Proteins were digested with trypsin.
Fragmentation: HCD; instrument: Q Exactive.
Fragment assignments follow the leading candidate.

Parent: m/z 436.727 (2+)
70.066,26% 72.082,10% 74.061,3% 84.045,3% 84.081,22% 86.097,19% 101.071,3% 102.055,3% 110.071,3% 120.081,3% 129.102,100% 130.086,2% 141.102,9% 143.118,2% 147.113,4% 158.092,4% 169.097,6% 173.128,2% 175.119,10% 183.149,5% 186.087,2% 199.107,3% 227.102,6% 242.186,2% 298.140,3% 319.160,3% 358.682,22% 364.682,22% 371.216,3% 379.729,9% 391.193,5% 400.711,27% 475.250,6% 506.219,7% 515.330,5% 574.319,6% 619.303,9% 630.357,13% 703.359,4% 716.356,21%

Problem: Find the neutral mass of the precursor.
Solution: The calculation (m/z − 1.00728) × 2 returns 871.439 Da.

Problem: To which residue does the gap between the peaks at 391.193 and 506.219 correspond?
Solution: The two peaks differ by 115.026; this matches aspartate (D), residue mass 115.027.

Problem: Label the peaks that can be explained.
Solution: immonium P (70.07), immonium V (72.08), immonium E-H2O (84.05), immonium L/I (86.10), immonium E (102.06), a1 (129.10), y1-NH3 (158.09), y1 (175.12), y6++ (358.68), y3 (391.19), y4 (506.22), y5 (619.30), y6 (716.36)

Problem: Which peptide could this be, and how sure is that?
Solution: [+57.0215]-VPLDSER
ID confidence: strong